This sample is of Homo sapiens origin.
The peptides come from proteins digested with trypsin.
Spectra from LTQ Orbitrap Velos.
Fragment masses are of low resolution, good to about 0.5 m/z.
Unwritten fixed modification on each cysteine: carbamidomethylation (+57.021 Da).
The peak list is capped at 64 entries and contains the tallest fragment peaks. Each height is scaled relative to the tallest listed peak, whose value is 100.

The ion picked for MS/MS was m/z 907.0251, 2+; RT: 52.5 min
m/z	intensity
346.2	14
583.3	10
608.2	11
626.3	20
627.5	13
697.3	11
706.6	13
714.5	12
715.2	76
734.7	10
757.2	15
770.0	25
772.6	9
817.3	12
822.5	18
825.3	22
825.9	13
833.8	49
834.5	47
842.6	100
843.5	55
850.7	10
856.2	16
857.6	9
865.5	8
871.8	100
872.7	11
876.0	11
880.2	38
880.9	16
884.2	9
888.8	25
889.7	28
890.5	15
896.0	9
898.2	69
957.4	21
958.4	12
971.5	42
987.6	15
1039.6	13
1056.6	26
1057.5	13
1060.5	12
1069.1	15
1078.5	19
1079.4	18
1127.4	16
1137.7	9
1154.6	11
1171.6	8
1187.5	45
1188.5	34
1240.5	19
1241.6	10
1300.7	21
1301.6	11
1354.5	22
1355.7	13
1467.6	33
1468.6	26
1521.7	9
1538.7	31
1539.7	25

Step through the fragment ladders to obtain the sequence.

With a charge of 2+, the precursor at m/z 907.0251 amounts to 1812.036 Da as a neutral molecule.

y fragments, read from the C-terminus, starting with one water and one proton (19.018):
y 346.2: +327.2 = residues not identified by this step
y 842.6: +496.4 = residues not identified by this step
y 957.4: +114.8 = D
y 1056.6: +99.2 = V
y 1187.5: +130.9 = M
y 1300.7: +113.2 = L/I
From: last y ion; to: whole peptide (MH+); difference: 512.3 = residues not identified by this step

b ladder (N-terminus first), start = proton (1.007):
b 626.3: +625.3 = residues not identified by this step
b 757.2: +130.9 = M
b 856.2: +99.0 = V
b 971.5: +115.3 = D
b 1127.4: +155.9 = R
b 1240.5: +113.1 = L/I
b 1354.5: +114.0 = N
b 1467.6: +113.1 = L/I
b 1538.7: +71.1 = A
Spacing between the final b ion and MH+ minus water: 256.3 = a gap consistent with K/Q + K/Q

The steps fix {512.3}LMVDRLNLA{256.3}, where a mass stands for residues that they leave open. Any L could be I.

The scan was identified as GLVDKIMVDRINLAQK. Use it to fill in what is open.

Gap 512.3 -> GLVDK (512.296)
Gap 256.3 -> QK (256.154)
The whole peptide comes to 1812.029 Da, against 1812.036 measured.

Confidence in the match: 99%
Fragment annotation:
346.2 y(3)
842.6 y(7)
957.4 y(8)
1056.6 y(9)
1187.5 y(10)
1300.7 y(11)
715.2 y(12)++
772.6 y(13)++
626.3 b(6)
757.2 b(7)
856.2 b(8)
971.5 b(9)
1127.4 b(10)
1240.5 b(11)
1354.5 b(12)
1467.6 b(13)
1538.7 b(14)
770.0 b(14)++
833.8 b(15)++
608.2 b(6)-H2O
1521.7 b(14)-NH3
898.2 precursor-H2O++
843.5 y(7) M+1
958.4 y(8) M+1
1057.5 y(9) M+1
1188.5 y(10) M+1
1241.6 b(11) M+1
1301.6 y(11) M+1
1355.7 b(12) M+1
1468.6 b(13) M+1
1539.7 b(14) M+1